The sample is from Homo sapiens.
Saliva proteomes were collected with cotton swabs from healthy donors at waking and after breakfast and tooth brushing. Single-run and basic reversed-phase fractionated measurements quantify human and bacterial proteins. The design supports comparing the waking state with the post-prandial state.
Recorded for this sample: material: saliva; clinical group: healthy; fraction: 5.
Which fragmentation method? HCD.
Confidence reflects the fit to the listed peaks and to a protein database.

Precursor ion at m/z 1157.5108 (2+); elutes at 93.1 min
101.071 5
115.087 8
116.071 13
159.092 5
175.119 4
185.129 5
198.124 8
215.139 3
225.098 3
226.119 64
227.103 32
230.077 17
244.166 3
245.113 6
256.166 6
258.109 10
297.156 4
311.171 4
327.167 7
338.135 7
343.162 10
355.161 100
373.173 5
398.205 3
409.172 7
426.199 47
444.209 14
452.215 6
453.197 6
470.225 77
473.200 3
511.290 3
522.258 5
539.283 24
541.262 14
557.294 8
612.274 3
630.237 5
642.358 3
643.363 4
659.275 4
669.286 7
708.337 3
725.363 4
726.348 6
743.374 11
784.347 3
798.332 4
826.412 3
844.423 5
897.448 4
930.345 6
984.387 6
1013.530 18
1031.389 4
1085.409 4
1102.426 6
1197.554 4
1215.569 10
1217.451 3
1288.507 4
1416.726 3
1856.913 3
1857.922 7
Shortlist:
1. DNLTLWTADNAGEEGGEAPQEP - 99%
Modifications: none
Theoretical neutral mass: 2313.0033 Da
Mass error: +1.6 ppm
Intensity explained: 76%
Source protein: 14-3-3 protein sigma (SFN, P31947)
Protein positions: 225-246
Taxon: Homo sapiens
Matched peaks:
  101.071 Imm-Q
  116.071 y(1)
  159.092 Imm-W
  198.124 int PQ-28
  215.139 int LT
  226.119 int PQ
  227.103 y(2)-18
  230.077 b(2)
  245.113 y(2)
  258.109 int QE
  297.156 int APQ
  343.162 b(3)
  355.161 y(3)-18
  373.173 y(3)
  426.199 b(4)-18
  444.209 b(4)
  452.215 y(4)-18
  453.197 y(4)-17
  470.225 y(4)
  539.283 b(5)-18
  541.262 y(5)
  557.294 b(5)
  725.363 b(6)-18
  726.348 b(6)-17
  743.374 b(6)
  784.347 y(8)
  826.412 b(7)-18
  844.423 b(7)
  897.448 b(8)-18
  1197.554 b(11)-18
  1215.569 b(11)